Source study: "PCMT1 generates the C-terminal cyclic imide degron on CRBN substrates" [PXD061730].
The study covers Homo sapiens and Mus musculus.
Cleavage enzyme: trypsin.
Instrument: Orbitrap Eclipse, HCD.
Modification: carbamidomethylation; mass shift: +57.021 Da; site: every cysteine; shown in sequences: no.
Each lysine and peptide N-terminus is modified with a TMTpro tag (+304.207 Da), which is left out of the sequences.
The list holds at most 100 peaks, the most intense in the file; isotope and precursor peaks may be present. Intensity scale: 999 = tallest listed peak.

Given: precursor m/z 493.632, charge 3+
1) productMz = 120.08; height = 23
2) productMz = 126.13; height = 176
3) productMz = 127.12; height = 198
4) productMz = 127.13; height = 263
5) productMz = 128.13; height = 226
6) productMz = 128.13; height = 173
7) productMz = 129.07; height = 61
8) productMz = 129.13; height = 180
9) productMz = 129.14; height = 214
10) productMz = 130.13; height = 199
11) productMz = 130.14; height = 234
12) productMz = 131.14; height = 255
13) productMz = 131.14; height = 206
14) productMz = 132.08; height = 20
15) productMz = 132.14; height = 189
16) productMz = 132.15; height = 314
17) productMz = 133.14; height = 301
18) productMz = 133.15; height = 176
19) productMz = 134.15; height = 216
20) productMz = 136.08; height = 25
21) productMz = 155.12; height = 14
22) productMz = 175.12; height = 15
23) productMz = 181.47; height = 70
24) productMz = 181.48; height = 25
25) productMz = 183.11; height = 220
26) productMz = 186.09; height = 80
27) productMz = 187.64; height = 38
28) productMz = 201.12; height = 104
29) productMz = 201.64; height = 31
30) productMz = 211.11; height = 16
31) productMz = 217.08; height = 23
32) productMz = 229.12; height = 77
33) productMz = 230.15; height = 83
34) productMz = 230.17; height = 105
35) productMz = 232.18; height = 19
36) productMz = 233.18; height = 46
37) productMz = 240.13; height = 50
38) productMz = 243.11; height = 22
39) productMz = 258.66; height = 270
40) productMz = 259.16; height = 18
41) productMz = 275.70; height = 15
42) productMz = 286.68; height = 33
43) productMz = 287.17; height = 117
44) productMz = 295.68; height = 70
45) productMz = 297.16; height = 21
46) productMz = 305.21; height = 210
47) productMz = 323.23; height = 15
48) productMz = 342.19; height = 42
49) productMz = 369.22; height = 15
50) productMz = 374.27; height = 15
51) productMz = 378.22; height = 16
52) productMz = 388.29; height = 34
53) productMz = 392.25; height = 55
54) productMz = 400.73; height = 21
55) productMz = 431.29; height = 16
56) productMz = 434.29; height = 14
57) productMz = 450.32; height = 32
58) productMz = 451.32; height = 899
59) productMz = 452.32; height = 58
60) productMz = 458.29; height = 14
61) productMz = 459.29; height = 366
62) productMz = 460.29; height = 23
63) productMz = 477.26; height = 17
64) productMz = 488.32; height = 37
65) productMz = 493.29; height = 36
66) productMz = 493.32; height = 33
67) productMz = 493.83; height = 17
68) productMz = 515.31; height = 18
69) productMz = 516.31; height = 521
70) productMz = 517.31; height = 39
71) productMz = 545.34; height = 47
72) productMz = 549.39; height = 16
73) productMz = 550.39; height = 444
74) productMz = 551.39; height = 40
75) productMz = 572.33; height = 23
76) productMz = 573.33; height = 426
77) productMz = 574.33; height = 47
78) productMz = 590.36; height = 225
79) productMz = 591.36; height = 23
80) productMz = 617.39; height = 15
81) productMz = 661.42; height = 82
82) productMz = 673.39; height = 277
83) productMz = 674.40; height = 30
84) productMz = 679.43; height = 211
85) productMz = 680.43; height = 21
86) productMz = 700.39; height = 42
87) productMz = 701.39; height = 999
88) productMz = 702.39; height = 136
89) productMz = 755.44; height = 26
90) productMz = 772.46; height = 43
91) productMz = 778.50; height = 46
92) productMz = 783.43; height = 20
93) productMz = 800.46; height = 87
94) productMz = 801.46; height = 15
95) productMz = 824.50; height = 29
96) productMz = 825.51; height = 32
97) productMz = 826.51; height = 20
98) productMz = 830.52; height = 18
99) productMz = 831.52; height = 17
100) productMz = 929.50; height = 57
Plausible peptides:
#1 PGGGQVEVK	firm
PTMs: only the fixed ones
Molecular formula: C53[13C]14H113N13[15N]4O19
Intensity explained: 80%
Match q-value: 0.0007
Stretches of unproven order: P1-G2
Labelled peaks:
| m/z | ion |
|---|---|
| 126.13 | reporter |
| 127.12 | reporter |
| 127.13 | reporter |
| 128.13 | reporter |
| 128.13 | reporter |
| 129.13 | reporter |
| 129.14 | reporter |
| 130.13 | reporter |
| 130.14 | reporter |
| 131.14 | reporter |
| 131.14 | reporter |
| 132.14 | reporter |
| 132.15 | reporter |
| 133.14 | reporter |
| 133.15 | reporter |
| 134.15 | reporter |
| 186.09 | int(GQ) |
| 201.12 | int(VE-28) |
| 211.11 | int(VE-18) |
| 229.12 | int(VE) |
| 243.11 | int(GGQ) |
| 275.70 | y2^2 |
| 305.21 | whole tag |
| 374.27 | a1 |
| 431.29 | a2 |
| 434.29 | y1-17 |
| 451.32 | y1 |
| 452.32 | y1+i |
| 459.29 | b2 |
| 460.29 | b2+i |
| 488.32 | a3 |
| 516.31 | b3 |
| 517.31 | b3+i |
| 545.34 | a4 |
| 550.39 | y2 |
| 551.39 | y2+i |
| 573.33 | b4 |
| 574.33 | b4+i |
| 661.42 | y3-18 |
| 673.39 | a5 |
| 674.40 | a5+i |
| 679.43 | y3 |
| 680.43 | y3+i |
| 701.39 | b5 |
| 702.39 | b5+i |
| 772.46 | a6 |
| 778.50 | y4 |
| 783.43 | b6-17 |
| 800.46 | b6 |
| 801.46 | b6+i |
| 929.50 | b7 |